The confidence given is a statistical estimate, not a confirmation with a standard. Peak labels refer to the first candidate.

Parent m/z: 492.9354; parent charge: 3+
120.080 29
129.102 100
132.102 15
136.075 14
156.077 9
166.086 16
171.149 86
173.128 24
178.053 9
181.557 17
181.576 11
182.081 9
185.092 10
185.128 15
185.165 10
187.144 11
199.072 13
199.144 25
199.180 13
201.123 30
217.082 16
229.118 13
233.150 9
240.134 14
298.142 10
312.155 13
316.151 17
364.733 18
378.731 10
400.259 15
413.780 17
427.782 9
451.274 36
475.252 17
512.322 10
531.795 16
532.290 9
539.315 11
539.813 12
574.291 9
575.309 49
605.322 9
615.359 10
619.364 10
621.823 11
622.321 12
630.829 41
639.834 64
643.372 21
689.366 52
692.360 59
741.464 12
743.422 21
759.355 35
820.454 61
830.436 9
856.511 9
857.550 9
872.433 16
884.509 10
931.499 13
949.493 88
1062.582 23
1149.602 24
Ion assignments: [(132.10, "y1+ +L"), (233.15, "y2+ +T"), (605.32, "y5+ +RES"), (692.36, "y6+ +S"), (820.45, "y7+ +K"), (949.49, "y8+ +E"), (475.25, "y8++"), (1062.58, "y9+ +I"), (531.80, "y9++"), (1149.60, "y10+ +S"), (575.31, "y10++"), (639.83, "y11++ +E"), (689.37, "y12++ +V"), (199.14, "b2+ +VV"), (931.50, "y8-H2O+"), (630.83, "y11-H2O++"), (171.15, "a2+"), (173.13, "int. SI-CO"), (199.07, "int. ES-H2O"), (201.12, "int. SI"), (217.08, "int. ES"), (229.12, "int. VE"), (298.14, "int. VES-H2O"), (316.15, "int. VES")]
Top hit: VVESIEKSRESTL
Est. probability: 99%
Monoisotopic mass: 1475.7831 Da; Explained intensity: 55%; Backbone bonds with an ion: 10 of 12; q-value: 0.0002; Source protein: Rho GTPase-activating protein 35 (ARHGAP35, Q9NRY4); Protein positions: 674-686; Organism: Homo sapiens; Neutral mass: 1475.784 Da

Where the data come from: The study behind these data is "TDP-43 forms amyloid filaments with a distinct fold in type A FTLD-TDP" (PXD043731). Sample from Homo sapiens. The proteins were cleaved with chymotrypsin. MS/MS on Orbitrap Eclipse, fragmentation by HCD.